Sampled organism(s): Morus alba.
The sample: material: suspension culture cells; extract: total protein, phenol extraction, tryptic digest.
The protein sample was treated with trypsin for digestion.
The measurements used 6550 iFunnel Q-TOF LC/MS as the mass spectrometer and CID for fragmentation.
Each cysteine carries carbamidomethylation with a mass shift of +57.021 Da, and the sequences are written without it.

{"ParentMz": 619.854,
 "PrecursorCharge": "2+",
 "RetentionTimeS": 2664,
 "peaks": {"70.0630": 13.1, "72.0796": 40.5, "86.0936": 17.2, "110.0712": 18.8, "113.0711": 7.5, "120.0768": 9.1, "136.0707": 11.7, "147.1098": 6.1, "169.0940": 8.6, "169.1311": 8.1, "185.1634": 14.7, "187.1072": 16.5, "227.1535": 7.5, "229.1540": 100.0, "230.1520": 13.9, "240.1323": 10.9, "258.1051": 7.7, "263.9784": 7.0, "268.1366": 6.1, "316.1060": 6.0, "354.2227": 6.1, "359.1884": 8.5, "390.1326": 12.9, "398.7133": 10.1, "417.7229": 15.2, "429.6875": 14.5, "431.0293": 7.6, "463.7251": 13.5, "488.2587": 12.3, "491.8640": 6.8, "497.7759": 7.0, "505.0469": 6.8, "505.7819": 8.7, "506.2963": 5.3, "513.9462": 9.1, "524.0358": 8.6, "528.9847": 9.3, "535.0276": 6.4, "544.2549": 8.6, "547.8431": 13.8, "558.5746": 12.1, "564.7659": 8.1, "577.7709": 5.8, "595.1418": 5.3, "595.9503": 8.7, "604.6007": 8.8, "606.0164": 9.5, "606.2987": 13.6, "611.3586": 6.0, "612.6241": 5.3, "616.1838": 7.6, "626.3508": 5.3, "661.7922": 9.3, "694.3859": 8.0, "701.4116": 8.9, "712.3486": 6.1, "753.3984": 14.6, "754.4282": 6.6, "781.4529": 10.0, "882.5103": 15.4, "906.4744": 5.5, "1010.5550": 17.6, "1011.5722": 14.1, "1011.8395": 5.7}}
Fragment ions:
mz,ion
229.1540,y2
72.0796,imm. V
1010.5550,b10
187.1072,b2
882.5103,y8
230.1520,a3
70.0630,imm. P
240.1323,b3-18
398.7133,b8-18(2+)
781.4529,y7
505.7819,b10(2+)
169.0940,b2-18
359.1884,int. SAVT
Suggested sequence: VSAVTNNKPVPL
Reliability: low, 45%
Alternative assignments: something else [low, 55%]